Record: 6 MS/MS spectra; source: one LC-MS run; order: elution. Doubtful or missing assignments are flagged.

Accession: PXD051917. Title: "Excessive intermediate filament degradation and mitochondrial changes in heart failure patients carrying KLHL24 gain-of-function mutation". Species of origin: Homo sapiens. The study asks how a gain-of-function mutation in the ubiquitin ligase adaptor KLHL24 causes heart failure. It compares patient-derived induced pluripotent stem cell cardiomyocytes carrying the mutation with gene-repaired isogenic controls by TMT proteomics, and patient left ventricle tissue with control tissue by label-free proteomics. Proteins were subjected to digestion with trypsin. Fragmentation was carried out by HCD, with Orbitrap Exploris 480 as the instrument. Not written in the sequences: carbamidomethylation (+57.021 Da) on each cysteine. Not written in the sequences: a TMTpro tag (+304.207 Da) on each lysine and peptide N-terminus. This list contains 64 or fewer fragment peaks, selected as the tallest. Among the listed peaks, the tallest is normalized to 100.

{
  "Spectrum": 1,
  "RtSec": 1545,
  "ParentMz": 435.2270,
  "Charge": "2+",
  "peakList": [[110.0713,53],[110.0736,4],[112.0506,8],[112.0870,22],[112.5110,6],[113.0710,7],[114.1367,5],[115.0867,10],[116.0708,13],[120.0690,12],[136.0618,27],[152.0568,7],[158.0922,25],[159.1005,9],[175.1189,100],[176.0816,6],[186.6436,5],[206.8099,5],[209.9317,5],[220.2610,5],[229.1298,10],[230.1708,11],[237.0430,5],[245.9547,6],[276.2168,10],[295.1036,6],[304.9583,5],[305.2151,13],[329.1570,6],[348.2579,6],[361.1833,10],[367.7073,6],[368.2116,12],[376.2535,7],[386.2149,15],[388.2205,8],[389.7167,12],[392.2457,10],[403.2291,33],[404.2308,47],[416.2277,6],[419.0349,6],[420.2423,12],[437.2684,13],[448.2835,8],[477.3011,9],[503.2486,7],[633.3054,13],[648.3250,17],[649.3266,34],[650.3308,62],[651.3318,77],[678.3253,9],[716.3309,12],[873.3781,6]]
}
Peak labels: -
Top hit: unassigned

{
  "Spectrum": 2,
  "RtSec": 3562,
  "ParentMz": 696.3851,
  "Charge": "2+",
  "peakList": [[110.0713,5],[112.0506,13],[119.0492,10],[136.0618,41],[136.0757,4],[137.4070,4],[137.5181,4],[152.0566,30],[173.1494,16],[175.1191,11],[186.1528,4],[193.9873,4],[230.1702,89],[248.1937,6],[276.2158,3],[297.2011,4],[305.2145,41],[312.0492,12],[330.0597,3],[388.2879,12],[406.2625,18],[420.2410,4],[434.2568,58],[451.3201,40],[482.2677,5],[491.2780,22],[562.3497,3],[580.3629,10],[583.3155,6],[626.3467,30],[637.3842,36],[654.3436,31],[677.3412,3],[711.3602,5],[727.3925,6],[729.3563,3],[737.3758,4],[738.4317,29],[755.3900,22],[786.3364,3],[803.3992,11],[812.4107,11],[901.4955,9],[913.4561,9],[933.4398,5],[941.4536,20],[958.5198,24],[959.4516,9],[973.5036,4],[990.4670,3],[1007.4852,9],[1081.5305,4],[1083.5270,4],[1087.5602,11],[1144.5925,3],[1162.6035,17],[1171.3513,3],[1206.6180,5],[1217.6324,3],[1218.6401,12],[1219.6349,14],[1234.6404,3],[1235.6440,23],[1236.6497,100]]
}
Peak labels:
y1 451.3201
y2 580.3629
y3 637.3842
y4 738.4317
y5 901.4955
y6 958.5198
b1 434.2568
b2 491.2780
b3 654.3436
b4 755.3900
b5 812.4107
b6 941.4536
y2-H2O 562.3497
b4-H2O 737.3758
a1 406.2625
a3 626.3467
a4 727.3925
a6 913.4561
immonium Y 136.0757
intact tag 305.2145
Top hit: EGYTGEK - 0.95

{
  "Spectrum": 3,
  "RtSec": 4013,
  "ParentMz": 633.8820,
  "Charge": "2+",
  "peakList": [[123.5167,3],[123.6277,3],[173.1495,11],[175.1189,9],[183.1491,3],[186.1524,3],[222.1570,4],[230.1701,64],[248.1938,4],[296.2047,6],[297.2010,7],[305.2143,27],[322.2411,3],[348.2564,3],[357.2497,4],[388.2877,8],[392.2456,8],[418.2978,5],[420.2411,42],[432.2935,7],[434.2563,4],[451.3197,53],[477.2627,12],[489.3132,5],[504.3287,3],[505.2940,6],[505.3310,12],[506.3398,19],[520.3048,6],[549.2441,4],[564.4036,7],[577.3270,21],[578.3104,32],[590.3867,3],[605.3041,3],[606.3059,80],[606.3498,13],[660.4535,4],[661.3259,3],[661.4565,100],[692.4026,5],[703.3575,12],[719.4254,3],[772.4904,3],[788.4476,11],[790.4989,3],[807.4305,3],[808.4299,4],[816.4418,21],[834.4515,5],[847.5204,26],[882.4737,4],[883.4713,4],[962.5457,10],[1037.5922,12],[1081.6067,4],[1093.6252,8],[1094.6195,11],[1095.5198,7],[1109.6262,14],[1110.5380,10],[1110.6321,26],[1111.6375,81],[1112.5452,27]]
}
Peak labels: -
Top hit: no peptide assigned

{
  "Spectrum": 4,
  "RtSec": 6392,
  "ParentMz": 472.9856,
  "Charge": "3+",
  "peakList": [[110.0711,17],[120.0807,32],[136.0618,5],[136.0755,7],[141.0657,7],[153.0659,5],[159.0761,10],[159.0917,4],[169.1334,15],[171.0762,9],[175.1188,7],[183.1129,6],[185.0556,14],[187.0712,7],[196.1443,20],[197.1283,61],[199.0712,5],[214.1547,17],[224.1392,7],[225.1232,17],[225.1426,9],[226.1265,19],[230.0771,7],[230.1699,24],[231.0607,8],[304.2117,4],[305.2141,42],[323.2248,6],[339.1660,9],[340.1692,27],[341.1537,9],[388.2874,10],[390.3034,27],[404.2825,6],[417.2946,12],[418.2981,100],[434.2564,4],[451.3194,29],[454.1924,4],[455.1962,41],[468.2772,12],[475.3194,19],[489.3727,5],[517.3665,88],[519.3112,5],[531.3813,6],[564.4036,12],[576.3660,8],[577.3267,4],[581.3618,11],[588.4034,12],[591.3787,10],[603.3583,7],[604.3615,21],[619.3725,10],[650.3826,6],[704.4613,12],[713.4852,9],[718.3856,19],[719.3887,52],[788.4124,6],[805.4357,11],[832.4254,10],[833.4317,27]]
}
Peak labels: -
Top hit: not identified

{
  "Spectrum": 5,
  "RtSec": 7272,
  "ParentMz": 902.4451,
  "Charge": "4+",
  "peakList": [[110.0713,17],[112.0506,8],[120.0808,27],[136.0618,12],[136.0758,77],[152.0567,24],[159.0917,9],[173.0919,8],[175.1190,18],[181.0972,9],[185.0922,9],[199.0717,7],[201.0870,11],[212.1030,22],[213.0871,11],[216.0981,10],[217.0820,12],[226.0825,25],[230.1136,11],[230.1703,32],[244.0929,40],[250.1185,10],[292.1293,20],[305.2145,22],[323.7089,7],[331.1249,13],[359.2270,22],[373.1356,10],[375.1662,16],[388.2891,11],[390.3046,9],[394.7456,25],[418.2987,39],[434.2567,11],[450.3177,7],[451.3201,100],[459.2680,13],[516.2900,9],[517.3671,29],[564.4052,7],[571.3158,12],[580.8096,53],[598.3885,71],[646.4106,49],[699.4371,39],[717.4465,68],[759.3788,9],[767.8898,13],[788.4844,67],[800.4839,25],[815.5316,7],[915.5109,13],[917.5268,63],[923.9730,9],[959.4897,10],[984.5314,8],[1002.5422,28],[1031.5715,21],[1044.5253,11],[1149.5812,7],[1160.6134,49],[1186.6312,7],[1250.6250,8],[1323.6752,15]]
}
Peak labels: -
Top hit: unassigned

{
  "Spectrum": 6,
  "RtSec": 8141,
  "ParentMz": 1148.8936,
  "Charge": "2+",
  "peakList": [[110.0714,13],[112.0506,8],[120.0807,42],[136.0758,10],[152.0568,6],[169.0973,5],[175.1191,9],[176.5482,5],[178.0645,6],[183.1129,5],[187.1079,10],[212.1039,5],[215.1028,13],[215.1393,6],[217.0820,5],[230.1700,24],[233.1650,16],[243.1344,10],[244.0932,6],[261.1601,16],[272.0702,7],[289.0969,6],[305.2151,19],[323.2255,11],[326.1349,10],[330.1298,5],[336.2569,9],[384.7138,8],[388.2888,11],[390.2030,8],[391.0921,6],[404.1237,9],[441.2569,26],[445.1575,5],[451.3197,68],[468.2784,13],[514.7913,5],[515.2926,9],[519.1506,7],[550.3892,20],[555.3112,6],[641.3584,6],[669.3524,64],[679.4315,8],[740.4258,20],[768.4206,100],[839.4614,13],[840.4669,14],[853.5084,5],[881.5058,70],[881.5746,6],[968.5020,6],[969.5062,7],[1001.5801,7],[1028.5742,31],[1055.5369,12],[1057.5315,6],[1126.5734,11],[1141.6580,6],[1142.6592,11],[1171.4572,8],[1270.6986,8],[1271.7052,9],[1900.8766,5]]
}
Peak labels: -
Top hit: unassigned